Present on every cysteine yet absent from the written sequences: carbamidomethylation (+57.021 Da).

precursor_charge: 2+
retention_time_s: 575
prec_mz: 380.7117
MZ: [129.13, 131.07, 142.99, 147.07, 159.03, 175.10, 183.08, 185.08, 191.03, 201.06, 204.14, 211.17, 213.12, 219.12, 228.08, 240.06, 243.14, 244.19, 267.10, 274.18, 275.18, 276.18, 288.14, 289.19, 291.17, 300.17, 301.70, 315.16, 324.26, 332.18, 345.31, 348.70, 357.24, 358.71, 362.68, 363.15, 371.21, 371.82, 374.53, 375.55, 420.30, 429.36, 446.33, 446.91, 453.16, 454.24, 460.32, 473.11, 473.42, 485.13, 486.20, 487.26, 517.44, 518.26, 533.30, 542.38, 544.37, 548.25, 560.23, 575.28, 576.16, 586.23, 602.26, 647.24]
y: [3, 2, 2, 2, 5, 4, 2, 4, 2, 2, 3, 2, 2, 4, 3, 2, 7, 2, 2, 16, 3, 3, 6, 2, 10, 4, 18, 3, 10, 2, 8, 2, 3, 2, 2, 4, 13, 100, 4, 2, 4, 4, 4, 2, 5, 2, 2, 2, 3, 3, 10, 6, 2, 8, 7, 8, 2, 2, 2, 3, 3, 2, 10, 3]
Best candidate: TGETPKK (secure, 98%)
Theoretical neutral mass: 759.4127 Da; Precursor error: -5.0 ppm; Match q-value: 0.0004; Organism: Prymnesium parvum; Observed mass: 759.409 Da
Identified fragments:
159.03 → b2
288.14 → b3
301.70 → y5²⁺
371.21 → b4-H2O
371.82 → prec-H2O²⁺
473.42 → y4
486.20 → b5
602.26 → y5

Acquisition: Derived from Prymnesium parvum. Conditions of this sample: strain: 12B1; material: lyophilized cell pellet; extract: tryptic peptides (urea/SDS lysate). Proteolysis was carried out with trypsin. Instrument: Orbitrap Fusion; fragmentation: CID. MS2 resolution: low (0.5 m/z tolerance).